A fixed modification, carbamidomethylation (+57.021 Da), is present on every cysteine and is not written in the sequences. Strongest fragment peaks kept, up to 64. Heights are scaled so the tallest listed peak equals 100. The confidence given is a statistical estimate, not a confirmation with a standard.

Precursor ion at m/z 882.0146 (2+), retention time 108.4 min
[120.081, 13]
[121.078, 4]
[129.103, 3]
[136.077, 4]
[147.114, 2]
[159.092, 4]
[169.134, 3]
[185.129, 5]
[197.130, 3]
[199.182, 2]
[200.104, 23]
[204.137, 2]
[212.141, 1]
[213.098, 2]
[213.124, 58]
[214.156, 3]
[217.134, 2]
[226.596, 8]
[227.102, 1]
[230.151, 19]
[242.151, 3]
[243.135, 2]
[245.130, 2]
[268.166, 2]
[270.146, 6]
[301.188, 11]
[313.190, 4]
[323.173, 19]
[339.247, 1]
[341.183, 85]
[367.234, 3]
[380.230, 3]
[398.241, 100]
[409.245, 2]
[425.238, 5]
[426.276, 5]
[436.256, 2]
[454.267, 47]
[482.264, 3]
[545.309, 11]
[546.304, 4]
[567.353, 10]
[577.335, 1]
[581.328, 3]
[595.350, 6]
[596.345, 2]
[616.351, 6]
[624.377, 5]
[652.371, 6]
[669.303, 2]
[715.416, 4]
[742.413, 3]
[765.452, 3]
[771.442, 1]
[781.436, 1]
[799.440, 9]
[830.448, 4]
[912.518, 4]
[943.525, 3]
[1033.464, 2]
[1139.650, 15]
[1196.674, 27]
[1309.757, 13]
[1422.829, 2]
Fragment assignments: 147.114 [y1]; 204.137 [y2]; 301.188 [y3]; 398.241 [y4]; 545.309 [y5]; 616.351 [y6]; 715.416 [y7]; 830.448 [y8]; 943.525 [y9]; 1139.650 [y11]; 1196.674 [y12]; 1309.757 [y13]; 1422.829 [y14]; 213.124 [b2]; 341.183 [b3]; 454.267 [b4]; 567.353 [b5]; 624.377 [b6]; 129.103 [y1-H2O]; 380.230 [y4-H2O]; 323.173 [b3-H2O]; 436.256 [b4-H2O]; 185.129 [a2]; 313.190 [a3]; 426.276 [a4]; 169.134 [int. PV-CO]; 197.130 [int. PV]; 200.104 [int. AQ]; 214.156 [int. QI-CO]; 217.134 [int. FP-CO]; 242.151 [int. QI]; 245.130 [int. FP]; 268.166 [int. IGP]; 367.234 [int. IGPV]; 425.238 [int. PVLD]; 595.350 [int. PVLDVA]; 120.081 [immonium F]
Candidate: [+27.9949]-IAQIIGPVLDVAFPPGK
Posterior probability: 90%
Other candidates: none in contention
Modified residues: formylation on the N-terminus | Explained intensity: 84% | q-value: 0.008 | Organism: Arabidopsis thaliana | Precursor neutral mass: 1762.015 Da

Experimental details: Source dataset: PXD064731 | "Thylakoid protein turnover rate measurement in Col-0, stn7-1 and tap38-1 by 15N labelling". Organism(s): Arabidopsis thaliana. Sample details: strain: Col-0; genotype: wild type; treatment: 15N metabolic labelling. Proteins were cut into peptides with trypsin. The peptide ions were fragmented by HCD; the mass spectrometer was Orbitrap Exploris 240.